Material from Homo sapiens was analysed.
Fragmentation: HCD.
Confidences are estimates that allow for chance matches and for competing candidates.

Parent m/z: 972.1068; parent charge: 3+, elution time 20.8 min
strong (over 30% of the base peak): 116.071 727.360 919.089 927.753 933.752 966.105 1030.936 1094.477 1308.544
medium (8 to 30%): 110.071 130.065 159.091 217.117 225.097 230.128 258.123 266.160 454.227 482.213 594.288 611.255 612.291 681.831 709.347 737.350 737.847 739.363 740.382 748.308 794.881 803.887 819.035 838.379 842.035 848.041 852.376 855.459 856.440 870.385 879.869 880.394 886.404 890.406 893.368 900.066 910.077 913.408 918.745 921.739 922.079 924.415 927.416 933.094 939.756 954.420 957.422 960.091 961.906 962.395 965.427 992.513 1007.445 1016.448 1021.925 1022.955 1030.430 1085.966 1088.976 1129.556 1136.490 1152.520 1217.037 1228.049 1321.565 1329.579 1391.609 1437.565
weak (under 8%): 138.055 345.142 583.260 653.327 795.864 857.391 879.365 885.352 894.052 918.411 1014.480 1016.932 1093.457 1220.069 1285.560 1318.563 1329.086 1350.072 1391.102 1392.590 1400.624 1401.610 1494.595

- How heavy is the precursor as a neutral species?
  The expression (m/z − 1.00728) × 3 evaluates to 2913.299 Da.

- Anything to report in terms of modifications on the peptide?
  No, none to report.

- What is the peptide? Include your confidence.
  * WASHEKMHEGDEGPGHHHKPGLGEGTP, 0.98

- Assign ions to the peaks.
  116.071 (y1), 217.117 (y2), 727.360 (y8), 855.459 (y9), 992.513 (y10), 1129.556 (y11), 803.887 (y16^2), 954.420 (y19^2), 1022.955 (y20^2), 1152.520 (y22^2), 1217.037 (y23^2), 1285.560 (y24^2), 857.391 (y24^3), 1329.086 (y25^2), 886.404 (y25^3), 910.077 (y26^3), 258.123 (b2), 482.213 (b4), 611.255 (b5), 739.363 (b6), 870.385 (b7), 1007.445 (b8), 1136.490 (b9), 1308.544 (b11), 1437.565 (b12), 1494.595 (b13), 893.368 (b16^2), 961.906 (b17^2), 1030.430 (b18^2), 1094.477 (b19^2), 1228.049 (b22^2), 612.291 (y7-H2O), 709.347 (y8-H2O), 653.327 (y13-H2O^2), 794.881 (y16-H2O^2), 852.376 (b7-H2O), 1021.925 (b18-NH3^2), 1085.966 (b19-NH3^2), 1391.102 (b26-H2O^2), 1391.609 (b26-NH3^2), 230.128 (a2), 583.260 (a5), 966.105 (precursor-H2O^3), 225.097 (internal SH), 266.160 (internal HK), 345.142 (internal GEGT), 454.227 (internal PGLGE), 110.071 (imm(H)), 159.091 (imm(W)), 1030.936 (b18^2 isotope), 1329.579 (y25^2 isotope)